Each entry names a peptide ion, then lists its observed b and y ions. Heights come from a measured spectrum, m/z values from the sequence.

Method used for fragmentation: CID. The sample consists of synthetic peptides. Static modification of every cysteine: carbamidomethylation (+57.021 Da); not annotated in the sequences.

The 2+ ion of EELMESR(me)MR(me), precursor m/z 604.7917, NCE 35
189.13 ... 6 y1
259.09 ... 9 b2
289.17 ... 23 y4++
320.18 ... 9 y2
353.69 ... 22 y5++
372.18 ... 6 b3
419.21 ... 7 y6++
475.75 ... 100 y7++
490.29 ... 4 y3
503.22 ... 7 b4
540.27 ... 46 y8++
577.32 ... 15 y4
632.26 ... 13 b5
706.37 ... 4 y5
837.41 ... 2 y6
889.41 ... 5 b7
950.49 ... 2 y7
1020.45 ... 16 b8

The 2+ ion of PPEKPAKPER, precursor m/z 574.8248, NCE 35
175.12 ... 4 y1
195.11 ... 2 b2
310.67 ... 2 b6++
324.16 ... 9 b3
349.20 ... 4 y6++
401.21 ... 9 y3
413.25 ... 17 y7++
452.25 ... 33 b4
477.77 ... 5 y8++
526.30 ... 100 y9++
529.31 ... 7 y4
549.30 ... 10 b5
600.35 ... 11 y5
620.34 ... 2 b6
697.40 ... 93 y6
748.44 ... 10 b7
825.49 ... 16 y7
954.54 ... 8 y8
974.53 ... 9 b9
1051.59 ... 9 y9

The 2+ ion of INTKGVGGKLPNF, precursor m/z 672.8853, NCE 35
228.13 ... 6 b2
280.13 ... 6 y2
329.18 ... 8 b3
338.19 ... 3 y6++
364.21 ... 1 b8++
366.71 ... 5 y7++
377.18 ... 64 y3
428.26 ... 4 b9++
444.75 ... 5 y9++
457.28 ... 5 b4
484.80 ... 6 b10++
490.27 ... 36 y4
508.80 ... 17 y10++
514.30 ... 10 b5
533.32 ... 12 b11++
559.32 ... 49 y11++
590.35 ... 100 b12++
613.37 ... 38 b6
616.34 ... 25 y12++
618.36 ... 18 y5
727.41 ... 4 b8
732.40 ... 53 y7
831.47 ... 14 y8
855.50 ... 34 b9
888.49 ... 78 y9
968.59 ... 81 b10
1016.59 ... 12 y10
1065.64 ... 4 b11
1117.64 ... 9 y11
1179.68 ... 4 b12

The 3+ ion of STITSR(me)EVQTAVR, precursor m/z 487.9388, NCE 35
175.12 ... 2 y1
189.09 ... 16 b2
274.19 ... 4 y2
287.67 ... 5 y5++
302.17 ... 4 b3
330.69 ... 2 b6++
337.20 ... 2 y6++
345.22 ... 6 y3
395.21 ... 7 b7++
401.72 ... 1 y7++
403.22 ... 6 b4
444.74 ... 38 b8++
446.27 ... 24 y4
508.77 ... 14 b9++
530.30 ... 21 y9++
559.30 ... 5 b10++
574.33 ... 39 y5
580.82 ... 80 y10++
594.81 ... 4 b11++
637.36 ... 100 y11++
660.37 ... 2 b6
673.40 ... 3 y6
687.89 ... 2 y12++
789.41 ... 7 b7
802.44 ... 2 y7
888.48 ... 4 b8

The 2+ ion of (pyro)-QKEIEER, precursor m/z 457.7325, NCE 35
175.12 ... 22 y1
240.13 ... 51 b2
241.63 ... 11 b4++
304.16 ... 4 y2
306.16 ... 3 b5++
338.17 ... 3 y5++
369.18 ... 20 b3
370.68 ... 9 b6++
402.22 ... 5 y6++
433.20 ... 4 y3
482.26 ... 3 b4
546.29 ... 61 y4
611.30 ... 5 b5
675.33 ... 100 y5
740.35 ... 10 b6

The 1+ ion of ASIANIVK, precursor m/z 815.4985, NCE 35
246.18 ... 4 y2
272.16 ... 5 b3
343.20 ... 9 b4
359.27 ... 17 y3
457.24 ... 30 b5
473.31 ... 34 y4
544.35 ... 40 y5
570.32 ... 100 b6
657.43 ... 19 y6
669.39 ... 41 b7
744.46 ... 4 y7

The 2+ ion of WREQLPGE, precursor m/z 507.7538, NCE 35
205.08 ... 2 y2
302.13 ... 64 y3
343.19 ... 3 b2
405.72 ... 11 b6++
415.22 ... 6 y4
434.23 ... 4 b7++
472.23 ... 4 b3
600.29 ... 7 b4
713.37 ... 100 b5
867.45 ... 6 b7